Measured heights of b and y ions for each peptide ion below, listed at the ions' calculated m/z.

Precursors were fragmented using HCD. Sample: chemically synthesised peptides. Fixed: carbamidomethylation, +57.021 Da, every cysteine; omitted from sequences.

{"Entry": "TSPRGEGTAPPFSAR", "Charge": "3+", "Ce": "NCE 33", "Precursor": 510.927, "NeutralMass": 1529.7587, "msms": [[175.12, 40, "y1"], [189.09, 80, "b2"], [289.16, 260, "y5++"], [333.19, 50, "y3"], [337.68, 1000, "y6++"], [393.69, 10, "b8++"], [429.21, 20, "b9++"], [442.24, 10, "b4"], [480.26, 120, "y4"], [577.31, 950, "y5"], [628.30, 30, "b6"], [671.85, 340, "y13++"], [674.36, 570, "y6"], [685.33, 40, "b7"], [715.36, 30, "y14++"], [745.40, 40, "y7"], [786.37, 140, "b8"], [857.41, 440, "b9"]]}

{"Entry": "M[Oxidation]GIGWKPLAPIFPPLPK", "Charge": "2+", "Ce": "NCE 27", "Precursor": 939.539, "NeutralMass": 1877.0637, "msms": [[147.11, 80, "y1"], [244.17, 250, "y2"], [318.15, 100, "b3"], [375.17, 60, "b4"], [454.30, 60, "y4"], [551.36, 520, "y5"], [561.25, 200, "b5"], [590.83, 60, "b11++"], [689.34, 80, "b6"], [780.97, 40, "y14++"], [786.40, 60, "b7"], [837.51, 50, "y15++"], [908.56, 170, "y8"], [970.52, 110, "b9"], [979.60, 80, "y9"], [1180.65, 70, "b11"], [1189.73, 1000, "y11"], [1317.83, 160, "y12"], [1327.72, 230, "b12"], [1560.93, 70, "y14"], [1634.91, 130, "b15"]]}

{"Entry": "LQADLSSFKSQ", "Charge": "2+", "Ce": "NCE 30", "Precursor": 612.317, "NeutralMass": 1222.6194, "msms": [[147.08, 90, "y1"], [234.11, 140, "y2"], [242.15, 1000, "b2"], [313.19, 170, "b3"], [362.20, 260, "y3"], [428.21, 210, "b4"], [509.27, 150, "y4"], [541.30, 50, "b5"], [555.77, 300, "y10++"], [596.30, 230, "y5"], [628.33, 30, "b6"], [683.34, 500, "y6"], [796.42, 220, "y7"], [862.43, 20, "b8"], [911.45, 240, "y8"], [982.48, 810, "y9"], [990.53, 20, "b9"], [1077.56, 40, "b10"], [1110.54, 60, "y10"]]}

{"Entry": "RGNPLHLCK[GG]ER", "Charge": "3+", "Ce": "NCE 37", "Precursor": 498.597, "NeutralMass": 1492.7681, "msms": [[175.12, 220, "y1"], [213.12, 20, "b4++"], [304.16, 50, "y2"], [328.17, 1000, "b3"], [338.19, 140, "b6++"], [425.23, 80, "b4"], [478.74, 120, "y6++"], [538.31, 860, "b5"], [546.30, 120, "y3"], [675.37, 130, "b6"], [706.33, 600, "y4"], [819.41, 730, "y5"], [956.47, 340, "y6"]]}

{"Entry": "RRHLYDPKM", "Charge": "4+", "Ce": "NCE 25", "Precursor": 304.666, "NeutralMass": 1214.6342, "msms": [[150.06, 90, "y1"], [150.76, 40, "b3+++"], [157.11, 30, "b2++"], [188.11, 90, "y3++"], [225.64, 770, "b3++"], [242.81, 20, "b5+++"], [278.15, 220, "y2"], [281.15, 200, "b6+++"], [282.18, 1000, "b4++"], [313.21, 150, "b2"], [363.71, 440, "b5++"], [375.21, 490, "y3"], [421.23, 640, "b6++"], [450.27, 40, "b3"], [469.75, 60, "b7++"], [490.23, 40, "y4"], [563.35, 20, "b4"]]}

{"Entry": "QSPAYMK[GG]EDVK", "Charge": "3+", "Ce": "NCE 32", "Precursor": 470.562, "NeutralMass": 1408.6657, "msms": [[147.11, 500, "y1"], [216.10, 130, "b2"], [246.18, 1000, "y2"], [313.15, 10, "b3"], [361.21, 150, "y3"], [366.70, 30, "y5++"], [384.19, 70, "b4"], [432.22, 100, "y6++"], [490.25, 440, "y4"], [513.75, 50, "y7++"], [547.25, 70, "b5"], [549.27, 50, "y8++"], [597.79, 180, "y9++"], [632.29, 40, "b10++"], [732.39, 580, "y5"], [863.43, 340, "y6"], [1026.49, 210, "y7"], [1097.53, 130, "y8"]]}

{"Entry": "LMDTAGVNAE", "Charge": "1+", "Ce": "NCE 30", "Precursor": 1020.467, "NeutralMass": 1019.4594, "msms": [[219.10, 220, "y2"], [245.13, 370, "b2"], [333.14, 590, "y3"], [360.16, 820, "b3"], [432.21, 140, "y4"], [461.21, 410, "b4"], [532.24, 340, "b5"], [560.27, 190, "y6"], [589.27, 1000, "b6"], [688.33, 590, "b7"], [802.38, 180, "b8"], [873.41, 280, "b9"]]}

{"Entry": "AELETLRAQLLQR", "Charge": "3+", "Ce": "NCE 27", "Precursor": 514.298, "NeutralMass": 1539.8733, "msms": [[175.12, 10, "y1"], [201.09, 320, "b2"], [314.17, 40, "b3"], [416.26, 20, "y3"], [442.77, 40, "y7++"], [499.32, 70, "y8++"], [529.35, 20, "y4"], [549.84, 390, "y9++"], [614.36, 540, "y10++"], [670.90, 1000, "y11++"], [735.43, 70, "y12++"]]}

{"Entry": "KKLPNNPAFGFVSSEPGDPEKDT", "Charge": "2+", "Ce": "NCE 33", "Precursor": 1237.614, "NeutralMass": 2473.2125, "msms": [[257.20, 80, "b2"], [363.19, 300, "y3"], [370.28, 360, "b3"], [492.23, 30, "y4"], [581.38, 40, "b5"], [589.28, 1000, "y5"], [695.42, 180, "b6"], [704.31, 40, "y6"], [761.33, 30, "y7"], [808.93, 30, "b15++"], [858.38, 730, "y8"], [863.51, 70, "b8"], [943.48, 80, "b18++"], [987.43, 40, "y9"], [1010.58, 90, "b9"], [1052.98, 90, "y20++"], [1056.52, 30, "b20++"], [1074.46, 40, "y10"], [1109.52, 60, "y21++"], [1161.49, 110, "y11"], [1178.08, 110, "b22++"], [1313.74, 40, "b12"], [1616.84, 40, "b15"]]}

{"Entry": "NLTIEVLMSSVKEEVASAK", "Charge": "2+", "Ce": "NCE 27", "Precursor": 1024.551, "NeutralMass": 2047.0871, "msms": [[218.15, 250, "y2"], [228.13, 375, "b2"], [305.18, 250, "y3"], [329.18, 250, "b3"], [376.22, 250, "y4"], [571.31, 500, "b5"], [604.33, 125, "y6"], [670.38, 625, "b6"], [783.46, 375, "b7"], [860.46, 250, "y16++"], [861.47, 250, "y8"], [910.99, 500, "y17++"], [914.50, 125, "b8"], [960.54, 250, "y9"], [967.53, 250, "y18++"], [1001.53, 125, "b9"], [1047.57, 375, "y10"], [1134.60, 875, "y11"], [1265.64, 1000, "y12"], [1378.72, 875, "y13"], [1477.79, 500, "y14"], [1606.84, 375, "y15"], [1743.92, 125, "b16"]]}

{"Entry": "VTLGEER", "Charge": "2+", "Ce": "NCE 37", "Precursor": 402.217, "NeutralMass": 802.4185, "msms": [[175.12, 510, "y1"], [201.12, 190, "b2"], [302.16, 10, "y5++"], [304.16, 690, "y2"], [433.20, 60, "y3"], [490.23, 970, "y4"], [603.31, 1000, "y5"], [704.36, 540, "y6"]]}

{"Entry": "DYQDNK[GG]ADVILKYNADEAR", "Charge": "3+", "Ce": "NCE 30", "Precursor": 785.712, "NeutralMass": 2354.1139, "msms": [[175.12, 80, "y1"], [246.16, 200, "y2"], [279.10, 200, "b2"], [375.20, 180, "y3"], [407.16, 130, "b3"], [483.74, 250, "y8++"], [490.23, 60, "y4"], [522.18, 50, "b4"], [532.72, 40, "b8++"], [540.28, 160, "y9++"], [561.26, 120, "y5"], [596.82, 150, "y10++"], [646.35, 90, "y11++"], [675.31, 340, "y6"], [703.87, 140, "y12++"], [739.39, 340, "y13++"], [838.37, 1000, "y7"], [860.45, 190, "y14++"], [878.36, 60, "b6"], [917.48, 350, "y15++"], [949.40, 60, "b7"], [966.46, 550, "y8"], [974.99, 660, "y16++"], [1039.02, 210, "y17++"], [1064.43, 80, "b8"], [1079.55, 320, "y9"], [1163.50, 110, "b9"], [1192.63, 110, "y10"], [1276.58, 50, "b10"], [1291.70, 50, "y11"], [1389.66, 50, "b11"], [1406.73, 60, "y12"], [1477.76, 50, "y13"]]}

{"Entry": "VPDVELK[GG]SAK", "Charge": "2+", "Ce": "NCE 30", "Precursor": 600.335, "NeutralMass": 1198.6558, "msms": [[147.11, 40, "y1"], [197.13, 40, "b2"], [218.15, 10, "y2"], [305.18, 50, "y3"], [312.16, 100, "b3"], [411.22, 20, "b4"], [540.27, 10, "b5"], [547.32, 70, "y4"], [550.80, 1000, "y9++"], [660.40, 80, "y5"], [789.45, 170, "y6"], [888.51, 140, "y7"], [1003.54, 260, "y8"], [1100.59, 100, "y9"]]}